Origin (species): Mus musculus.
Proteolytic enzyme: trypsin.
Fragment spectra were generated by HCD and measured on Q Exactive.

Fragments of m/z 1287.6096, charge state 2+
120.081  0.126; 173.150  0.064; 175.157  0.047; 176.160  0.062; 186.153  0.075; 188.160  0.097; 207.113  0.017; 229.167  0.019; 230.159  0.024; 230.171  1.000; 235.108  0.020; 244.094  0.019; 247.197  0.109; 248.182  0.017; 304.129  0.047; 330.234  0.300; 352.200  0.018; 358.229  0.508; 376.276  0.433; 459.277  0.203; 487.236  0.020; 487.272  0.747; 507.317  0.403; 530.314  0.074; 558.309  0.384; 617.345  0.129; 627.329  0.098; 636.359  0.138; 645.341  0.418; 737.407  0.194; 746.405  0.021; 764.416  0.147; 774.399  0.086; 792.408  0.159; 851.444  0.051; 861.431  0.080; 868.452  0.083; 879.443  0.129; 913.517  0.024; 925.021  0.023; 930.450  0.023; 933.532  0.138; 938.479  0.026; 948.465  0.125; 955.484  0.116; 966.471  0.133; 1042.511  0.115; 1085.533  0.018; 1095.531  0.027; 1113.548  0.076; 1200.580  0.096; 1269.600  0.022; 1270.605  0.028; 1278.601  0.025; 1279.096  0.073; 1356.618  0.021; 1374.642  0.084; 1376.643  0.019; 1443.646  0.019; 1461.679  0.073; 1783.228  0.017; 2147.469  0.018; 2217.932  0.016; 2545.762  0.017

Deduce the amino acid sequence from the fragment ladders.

Given a precursor m/z of 1287.6096 and a charge of 2+, the neutral mass equals 2573.205 Da.

y series from the C-terminal end, starting value H2O + H+ (19.018):
y1 376.276: +357.258 = K(+229.16)
y2 507.317: +131.041 = M
y3 636.359: +129.042 = E
y4 737.407: +101.048 = T
y5 868.452: +131.045 = M
y6 955.484: +87.032 = S
y7 1042.511: +87.027 = S
Intact peptide (MH+) less the final y ion: 1531.70 = a gap, not read here

b series from the N-terminal end, starting value H+ (1.007):
b1 358.229: +357.222 = Q with the terminal +229.16
b2 487.272: +129.043 = E
b3 558.309: +71.037 = A
b4 645.341: +87.032 = S
b5 792.408: +147.067 = F
b6 879.443: +87.035 = S
b7 966.471: +87.028 = S
b8 1113.548: +147.077 = F
b9 1200.580: +87.032 = S
b11 1374.642: +174.062 = a gap consistent with S + S
b12 1461.679: +87.037 = S

Across the two ladders, b 1461.679 to the complement of y 1042.511: 71.03 = A

The steps fix (tmt)-QEASFSSFS(174.062 Da)SASSMTEMK(tmt), where a mass stands for residues that they leave open.

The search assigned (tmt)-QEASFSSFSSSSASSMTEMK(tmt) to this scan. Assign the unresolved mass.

- SS: calculated 174.064, observed 174.062
The whole peptide comes to 2573.203 Da, against 2573.205 measured.

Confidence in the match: very high
Labelled peaks:
120.081 → Imm-F
207.113 → int. SF-CO
230.171 → whole tag
235.108 → int. SF
330.234 → a_1
358.229 → b_1
376.276 → y_1
459.277 → a_2
487.272 → b_2
507.317 → y_2
530.314 → a_3
558.309 → b_3
617.345 → a_4
627.329 → b_4-H2O
636.359 → y_3
645.341 → b_4
737.407 → y_4
764.416 → a_5
774.399 → b_5-H2O
792.408 → b_5
851.444 → a_6
861.431 → b_6-H2O
868.452 → y_5
879.443 → b_6
938.479 → a_7
948.465 → b_7-H2O
955.484 → y_6
966.471 → b_7
1042.511 → y_7
1095.531 → b_8-H2O
1113.548 → b_8
1200.580 → b_9
1269.600 → b_10-H2O
1270.605 → b_10-H2O M+1
1278.601 → precursor-H2O 2+
1279.096 → precursor-NH3 2+
1356.618 → b_11-H2O
1374.642 → b_11
1461.679 → b_12